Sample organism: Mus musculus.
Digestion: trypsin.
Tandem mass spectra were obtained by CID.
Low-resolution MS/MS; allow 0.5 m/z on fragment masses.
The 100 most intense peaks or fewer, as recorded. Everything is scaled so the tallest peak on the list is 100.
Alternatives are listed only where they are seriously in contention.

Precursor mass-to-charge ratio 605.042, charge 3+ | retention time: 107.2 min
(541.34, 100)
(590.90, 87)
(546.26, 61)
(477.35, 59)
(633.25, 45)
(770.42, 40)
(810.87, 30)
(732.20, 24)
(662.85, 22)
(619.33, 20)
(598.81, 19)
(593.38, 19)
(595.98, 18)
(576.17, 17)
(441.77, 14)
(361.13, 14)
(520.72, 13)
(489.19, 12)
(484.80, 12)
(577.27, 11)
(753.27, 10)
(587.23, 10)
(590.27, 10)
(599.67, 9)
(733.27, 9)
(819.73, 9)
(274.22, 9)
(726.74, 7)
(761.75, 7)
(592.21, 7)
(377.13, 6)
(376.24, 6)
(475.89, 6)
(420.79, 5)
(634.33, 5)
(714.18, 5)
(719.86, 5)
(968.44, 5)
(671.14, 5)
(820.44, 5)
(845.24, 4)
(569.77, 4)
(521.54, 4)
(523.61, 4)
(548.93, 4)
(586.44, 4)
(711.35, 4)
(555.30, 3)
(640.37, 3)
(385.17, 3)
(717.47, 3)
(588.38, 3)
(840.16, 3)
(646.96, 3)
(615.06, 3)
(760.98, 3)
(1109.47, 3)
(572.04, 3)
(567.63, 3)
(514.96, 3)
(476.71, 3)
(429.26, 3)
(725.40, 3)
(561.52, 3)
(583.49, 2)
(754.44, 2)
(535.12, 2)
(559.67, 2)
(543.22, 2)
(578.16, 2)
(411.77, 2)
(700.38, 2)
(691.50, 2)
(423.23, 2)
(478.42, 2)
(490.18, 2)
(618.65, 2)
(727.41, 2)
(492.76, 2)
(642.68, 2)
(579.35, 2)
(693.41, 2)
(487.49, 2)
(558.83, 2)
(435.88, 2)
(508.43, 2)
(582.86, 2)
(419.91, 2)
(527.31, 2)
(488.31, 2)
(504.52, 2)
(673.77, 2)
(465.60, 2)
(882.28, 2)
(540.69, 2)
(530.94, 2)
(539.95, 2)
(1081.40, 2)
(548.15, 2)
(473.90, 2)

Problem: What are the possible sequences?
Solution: [+229.1629]-LALLLSQLVGSQSVR
P(correct): 0.99
Competing matches: -

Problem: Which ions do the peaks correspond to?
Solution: y2 274.22 | y3 361.13 | y4 489.19 | y5 576.17 | y6 633.25 | y7 732.20 | y8^2+ 423.23 | y11^2+ 587.23 | y13^2+ 700.38 | b3 527.31 | b4 640.37 | b7^2+ 484.80 | b8^2+ 541.34 | b9^2+ 590.90 | b10^2+ 619.33 | b11^2+ 662.85 | b13^2+ 770.42 | b14^2+ 819.73 | b14-H2O^2+ 810.87 | y4 iso1 490.18 | y6 iso1 634.33 | y7 iso1 733.27

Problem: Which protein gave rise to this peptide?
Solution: Nuclear pore complex protein Nup98-Nup96 (Nup98, Q6PFD9), residues 1357 to 1371.